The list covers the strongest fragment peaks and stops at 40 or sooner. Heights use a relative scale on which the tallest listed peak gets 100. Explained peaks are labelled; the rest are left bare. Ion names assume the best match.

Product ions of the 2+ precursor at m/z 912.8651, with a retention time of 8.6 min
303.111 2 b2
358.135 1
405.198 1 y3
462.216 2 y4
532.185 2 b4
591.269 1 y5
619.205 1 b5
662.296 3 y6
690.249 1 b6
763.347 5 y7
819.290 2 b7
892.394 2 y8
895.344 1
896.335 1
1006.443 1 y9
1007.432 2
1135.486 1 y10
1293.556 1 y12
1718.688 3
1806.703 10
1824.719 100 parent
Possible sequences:
- (carb)-MQNDSAENETAEGEEK (strong)
Chemical formula: C69H109N21O35S; Share of listed intensity explained: 88%; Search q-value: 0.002; Protein's organism: Mus musculus; Neutral mass: 1823.716 Da; Residues whose order the peaks leave open: M1-Q2, N3-D4, E14-K16

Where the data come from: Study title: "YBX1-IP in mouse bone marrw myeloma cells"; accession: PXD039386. Species of origin: Mus musculus. Conditions of this sample: material: bone marrow myeloma cells; treatment: immunoprecipitation with anti-YBX1 antibody; extract: YBX1 immunoprecipitate, in-gel trypsin digest. Proteolysis was carried out with trypsin. Which instrument and fragmentation? Q Exactive HF and CID.